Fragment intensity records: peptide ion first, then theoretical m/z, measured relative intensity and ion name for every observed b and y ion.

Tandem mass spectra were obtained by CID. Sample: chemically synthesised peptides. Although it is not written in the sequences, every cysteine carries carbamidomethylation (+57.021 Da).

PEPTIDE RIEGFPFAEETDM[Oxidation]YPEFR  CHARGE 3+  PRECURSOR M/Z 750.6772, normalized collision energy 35
226.119:1% [y3++];270.192:1% [b2];274.645:1% [y4++];302.166:1% [b5++];
322.187:9% [y2];350.692:2% [b6++];356.177:2% [y5++];399.235:2% [b3];
424.227:5% [b7++];429.694:6% [y6++];451.230:3% [y3];456.257:1% [b4];
459.745:9% [b8++];487.208:5% [y7++];524.267:10% [b9++];537.732:12% [y8++];
548.283:91% [y4];588.788:19% [b10++];602.253:8% [y9++];603.325:22% [b5];
639.312:15% [b11++];696.825:19% [b12++];700.378:4% [b6];702.293:8% [y11++];
711.346:34% [y5];770.343:33% [b13++];775.827:2% [y12++];824.353:10% [y13++];
847.446:9% [b7];851.875:100% [b14++];858.381:13% [y6];897.888:4% [y14++];
900.401:3% [b15++];918.483:15% [b8];926.398:2% [y15++];964.922:19% [b16++];
973.408:22% [y7];990.920:2% [y16++];1038.456:24% [b17++];1047.462:16% [y17++];
1047.526:16% [b9];1074.456:18% [y8];1176.568:8% [b10];1203.499:5% [y9];
1277.616:3% [b11];1332.541:1% [y10];1392.643:2% [b12];1403.578:1% [y11];
1539.678:1% [b13]

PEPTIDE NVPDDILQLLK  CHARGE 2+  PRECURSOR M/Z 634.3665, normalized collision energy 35
214.119:10% [b2];260.197:1% [y2];311.171:1% [b3];373.281:1% [y3];
426.198:1% [b4];501.340:1% [y4];527.811:100% [y9++];541.225:1% [b5];
577.345:1% [y10++];614.424:1% [y5];654.309:1% [b6];727.508:1% [y6];
767.393:1% [b7];842.535:1% [y7];895.452:1% [b8];957.562:1% [y8];
1008.536:1% [b9];1054.614:77% [y9];1121.620:2% [b10]

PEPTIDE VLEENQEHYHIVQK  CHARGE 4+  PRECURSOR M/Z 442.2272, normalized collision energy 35
138.089:1% [y2++];147.113:2% [y1];187.624:1% [y3++];213.160:100% [b2];
244.166:7% [y4++];263.154:1% [y6+++];275.171:2% [y2];308.840:4% [y7+++];
312.695:2% [y5++];342.202:6% [b3];351.854:1% [y8+++];374.240:9% [y3];
394.227:7% [y6++];394.540:7% [y9+++];427.195:8% [b10+++];432.555:18% [y10+++];
462.756:5% [y7++];464.890:4% [b11+++];487.324:7% [y4];497.912:1% [b12+++];
527.277:20% [y8++];585.288:2% [b5];591.307:11% [y9++];624.383:3% [y5];
640.289:21% [b10++];648.328:50% [y10++];696.831:6% [b11++];712.849:81% [y11++];
713.346:81% [b6];746.365:2% [b12++];777.371:16% [y12++];787.446:1% [y6];
810.394:1% [b13++];842.389:1% [b7];924.505:1% [y7];979.448:1% [b8];
1053.548:1% [y8];1142.511:1% [b9];1181.606:1% [y9];1279.570:1% [b10]

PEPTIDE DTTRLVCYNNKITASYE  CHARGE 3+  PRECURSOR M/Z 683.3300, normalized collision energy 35
217.082:1% [b2];294.161:1% [b5++];311.124:14% [y2];318.130:1% [b3];
398.156:6% [y3];406.213:1% [y7++];463.235:1% [y8++];469.193:7% [y4];
474.231:3% [b4];505.242:11% [b8++];520.256:2% [y9++];562.264:7% [b9++];
570.241:15% [y5];587.315:8% [b5];601.788:14% [y10++];619.285:18% [b10++];
681.803:1% [y11++];686.383:2% [b6];731.338:5% [y12++];739.875:30% [b12++];
787.880:5% [y13++];790.398:29% [b13++];811.420:5% [y7];825.917:45% [b14++];
846.414:7% [b7];869.433:68% [b15++];916.454:3% [y15++];925.463:3% [y8];
950.965:100% [b16++];1009.477:11% [b8];1039.505:2% [y9];1123.520:3% [b9];
1202.569:1% [y10];1237.563:3% [b10];1362.599:1% [y11];1365.658:1% [b11]

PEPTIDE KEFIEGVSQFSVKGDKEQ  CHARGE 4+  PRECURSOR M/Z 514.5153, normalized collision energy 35
147.076:1% [y1];203.110:1% [b3++];235.457:1% [y6+++];258.145:4% [b2];
259.652:1% [b4++];260.124:1% [y4++];268.480:1% [y7+++];276.119:1% [y2];
288.635:1% [y5++];297.491:1% [y8+++];324.174:11% [b5++];346.514:1% [y9+++];
352.682:5% [y6++];352.684:5% [b6++];389.200:10% [y10+++];402.217:20% [y7++];
402.219:20% [b7++];404.214:1% [y3];405.213:3% [b3];418.210:36% [y11+++];
445.733:10% [y8++];445.735:10% [b8++];451.233:15% [y12+++];470.240:32% [y13+++];
493.933:5% [b13+++];512.940:1% [b14+++];518.297:8% [b4];519.241:12% [y4];
519.267:12% [y9++];551.282:2% [b15+++];576.262:4% [y5];583.296:12% [y10++];
583.298:12% [b10++];599.972:2% [y16+++];626.812:100% [y11++];626.814:100% [b11++];
636.995:30% [b17+++];642.986:4% [y17+++];647.340:17% [b5];676.346:10% [y12++];
676.348:10% [b12++];704.357:58% [y6];704.361:58% [b6];704.857:58% [y13++];
740.396:1% [b13++];769.378:4% [y14++];803.426:8% [y7];803.430:8% [b7];
825.920:1% [y15++];826.420:1% [b15++];890.458:1% [y8];890.462:1% [b8];
890.467:1% [b16++];899.455:3% [y16++];954.989:1% [b17++];963.976:1% [y17++];
1018.520:1% [b9];1037.526:1% [y9]

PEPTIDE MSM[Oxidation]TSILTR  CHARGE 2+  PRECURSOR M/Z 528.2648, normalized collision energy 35
175.119:15% [y1];219.080:14% [b2];276.167:33% [y2];295.187:1% [y5++];
366.115:15% [b3];389.251:60% [y3];419.229:55% [y7++];462.745:47% [y8++];
467.163:94% [b4];502.335:49% [y4];554.195:30% [b5];589.367:65% [y5];
667.279:10% [b6];690.414:100% [y6];780.363:16% [b7];837.450:50% [y7];
881.411:10% [b8];924.482:42% [y8]

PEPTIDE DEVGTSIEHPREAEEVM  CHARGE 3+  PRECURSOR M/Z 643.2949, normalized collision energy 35
245.077:14% [b2];249.127:1% [y2];344.145:7% [b3];378.169:1% [y3];
401.167:1% [b4];432.200:1% [y7++];502.214:1% [b5];507.212:1% [y4];
549.256:2% [y9++];578.249:4% [y5];589.246:1% [b6];611.297:4% [b11++];
613.777:1% [y10++];670.319:2% [y11++];702.330:1% [b7];707.292:1% [y6];
711.336:1% [b13++];713.835:8% [y12++];764.359:8% [y13++];775.858:2% [b14++];
792.870:81% [y14++];831.373:5% [b8];840.379:24% [b15++];842.404:84% [y15++];
863.393:1% [y7];889.913:100% [b16++];960.445:1% [y8];968.432:1% [b9];
1065.485:1% [b10];1097.504:1% [y9];1226.547:1% [y10]

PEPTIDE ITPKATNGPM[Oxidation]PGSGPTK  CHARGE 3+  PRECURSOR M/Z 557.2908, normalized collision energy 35
173.110:1% [y3++];215.139:13% [b2];245.137:1% [y5++];256.166:1% [b5++];
306.689:1% [b6++];312.192:1% [b3];322.174:7% [y7++];345.213:1% [y3];
392.222:1% [b8++];402.235:1% [y4];440.287:1% [b4];440.748:1% [b9++];
444.218:12% [y9++];472.729:16% [y10++];489.267:1% [y5];511.324:1% [b5];
514.266:13% [b10++];529.750:3% [y11++];591.303:1% [b12++];612.372:1% [b6];
615.793:1% [y13++];634.819:1% [b13++];643.341:28% [y7];663.330:1% [b14++];
679.840:1% [y14++];711.856:1% [b15++];726.414:5% [b7];728.367:100% [y15++];
762.380:1% [b16++];778.891:2% [y16++];783.436:4% [b8];790.376:1% [y8];
880.489:1% [b9];887.429:1% [y9];944.451:1% [y10];1027.524:1% [b10]

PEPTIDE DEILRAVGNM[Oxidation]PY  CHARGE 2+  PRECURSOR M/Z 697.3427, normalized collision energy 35
245.077:3% [b2];279.134:32% [y2];358.161:5% [b3];399.229:1% [b7++];
426.169:14% [y3];462.224:1% [y8++];471.245:2% [b4];484.762:1% [b9++];
518.766:1% [y9++];540.212:7% [y4];558.279:11% [b10++];575.308:5% [y10++];
597.234:53% [y5];606.806:7% [b11++];627.346:13% [b5];639.829:2% [y11++];
698.383:1% [b6];767.339:7% [y7];797.452:100% [b7];854.473:13% [b8];
923.440:10% [y8];968.516:20% [b9];1036.524:5% [y9];1115.551:63% [b10];
1149.609:1% [y10];1212.604:1% [b11];1278.651:1% [y11]

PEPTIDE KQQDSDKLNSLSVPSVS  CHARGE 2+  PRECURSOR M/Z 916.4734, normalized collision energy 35
292.150:1% [y3];385.219:1% [b3];389.203:42% [y4];472.246:1% [b8++];
488.271:5% [y5];500.246:7% [b4];529.267:1% [b9++];572.783:1% [b10++];
575.304:1% [y6];587.278:1% [b5];623.338:1% [y12++];629.325:1% [b11++];
672.841:1% [b12++];688.388:1% [y7];702.305:9% [b6];722.376:15% [b13++];
724.367:1% [y14++];770.902:6% [b14++];775.420:2% [y8];788.397:1% [y15++];
814.418:7% [b15++];830.400:4% [b7];852.426:4% [y16++];863.952:51% [b16++];
889.463:2% [y9];943.484:4% [b8];1002.547:1% [y10];1057.527:7% [b9];
1130.642:7% [y11];1144.559:4% [b10];1245.668:1% [y12];1257.643:17% [b11];
1332.701:9% [y13];1344.675:7% [b12];1443.744:100% [b13];1447.728:1% [y14];
1540.797:1% [b14];1575.786:1% [y15];1703.845:1% [y16]

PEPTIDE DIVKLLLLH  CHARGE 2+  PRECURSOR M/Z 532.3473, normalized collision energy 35
156.077:37% [y1];229.118:40% [b2];248.168:1% [y4++];269.161:32% [y2];
285.186:1% [b5++];328.187:13% [b3];368.758:15% [y6++];382.245:30% [y3];
398.271:2% [b7++];418.292:75% [y7++];456.282:8% [b4];474.834:43% [y8++];
495.329:42% [y4];569.366:24% [b5];608.413:80% [y5];682.450:36% [b6];
736.508:84% [y6];795.534:40% [b7];835.576:70% [y7];908.618:100% [b8];
948.660:1% [y8]

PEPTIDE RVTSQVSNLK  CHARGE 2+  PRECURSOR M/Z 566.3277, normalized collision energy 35
256.177:3% [b2];260.197:24% [y2];286.661:4% [b5++];336.195:12% [b6++];
357.224:16% [b3];374.240:18% [y3];379.711:11% [b7++];388.219:1% [y7++];
436.733:16% [b8++];444.257:29% [b4];461.272:51% [y4];488.277:18% [y9++];
493.275:56% [b9++];560.340:18% [y5];572.315:29% [b5];671.383:86% [b6];
688.399:8% [y6];758.416:44% [b7];775.431:14% [y7];872.458:100% [b8];
876.479:5% [y8];975.547:7% [y9];985.543:100% [b9]

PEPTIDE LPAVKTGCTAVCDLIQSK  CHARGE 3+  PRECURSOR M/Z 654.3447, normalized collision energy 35
211.144:4% [b2];234.145:8% [y2];282.181:3% [b3];334.211:1% [b7++];
352.203:1% [y6++];362.203:15% [y3];381.250:10% [b4];414.226:1% [b8++];
432.218:23% [y7++];464.750:4% [b9++];475.287:17% [y4];481.752:16% [y8++];
500.268:13% [b10++];509.345:4% [b5];517.271:3% [y9++];549.802:31% [b11++];
567.795:3% [y10++];588.372:14% [y5];610.392:11% [b6];629.818:10% [b12++];
647.810:2% [y11++];667.414:1% [b7];676.321:1% [y12++];687.331:17% [b13++];
703.398:32% [y6];726.845:2% [y13++];743.873:15% [b14++];790.892:18% [y14++];
800.415:12% [b15++];827.444:4% [b8];840.426:20% [y15++];863.429:81% [y7];
864.445:56% [b16++];875.945:100% [y16++];907.961:4% [b17++];928.492:4% [b9];
962.498:40% [y8];999.529:16% [b10];1033.535:6% [y9];1098.598:11% [b11];
1134.582:3% [y10];1258.628:1% [b12];1294.613:1% [y11];1351.634:1% [y12];
1452.682:1% [y13];1486.739:1% [b14];1599.823:1% [b15]